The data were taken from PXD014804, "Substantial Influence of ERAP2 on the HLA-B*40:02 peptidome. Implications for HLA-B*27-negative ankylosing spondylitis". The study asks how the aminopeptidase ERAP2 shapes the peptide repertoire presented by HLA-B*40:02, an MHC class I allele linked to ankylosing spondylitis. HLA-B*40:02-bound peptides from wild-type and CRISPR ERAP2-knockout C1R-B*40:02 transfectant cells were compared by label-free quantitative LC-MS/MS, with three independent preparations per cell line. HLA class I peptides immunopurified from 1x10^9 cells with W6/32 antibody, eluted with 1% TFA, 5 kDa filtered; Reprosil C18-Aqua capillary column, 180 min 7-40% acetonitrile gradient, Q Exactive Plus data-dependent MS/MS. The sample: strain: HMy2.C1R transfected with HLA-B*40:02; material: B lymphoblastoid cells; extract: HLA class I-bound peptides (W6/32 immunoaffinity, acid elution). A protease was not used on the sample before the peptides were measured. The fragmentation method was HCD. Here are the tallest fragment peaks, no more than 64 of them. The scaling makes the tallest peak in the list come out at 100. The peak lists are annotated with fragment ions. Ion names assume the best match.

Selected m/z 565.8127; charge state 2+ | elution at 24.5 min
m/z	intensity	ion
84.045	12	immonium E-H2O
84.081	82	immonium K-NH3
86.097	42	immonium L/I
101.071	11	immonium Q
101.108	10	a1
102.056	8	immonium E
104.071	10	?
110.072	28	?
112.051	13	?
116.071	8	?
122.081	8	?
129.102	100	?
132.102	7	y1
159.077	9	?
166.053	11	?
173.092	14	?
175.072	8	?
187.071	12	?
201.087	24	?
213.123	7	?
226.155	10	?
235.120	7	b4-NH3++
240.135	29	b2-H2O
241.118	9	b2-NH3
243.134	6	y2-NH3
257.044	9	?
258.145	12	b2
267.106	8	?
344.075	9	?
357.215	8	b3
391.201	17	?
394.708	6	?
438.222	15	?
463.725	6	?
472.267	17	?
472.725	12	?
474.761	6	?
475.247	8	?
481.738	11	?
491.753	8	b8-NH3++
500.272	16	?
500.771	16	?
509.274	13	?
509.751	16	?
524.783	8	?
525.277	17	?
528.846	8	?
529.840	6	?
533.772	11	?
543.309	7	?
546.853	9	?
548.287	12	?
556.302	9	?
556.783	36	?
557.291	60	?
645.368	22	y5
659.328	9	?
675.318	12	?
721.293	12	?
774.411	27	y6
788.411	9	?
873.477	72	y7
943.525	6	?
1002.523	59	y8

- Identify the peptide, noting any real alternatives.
  KEVETRQQL
ID confidence: 0.99
Next best: none close

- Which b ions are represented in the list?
  b2 and b3.

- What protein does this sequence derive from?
  Spindle and centriole-associated protein 1 (SPICE1, Q8N0Z3), residues 392 to 400.

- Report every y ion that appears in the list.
  y1, y5, y6, y7 and y8.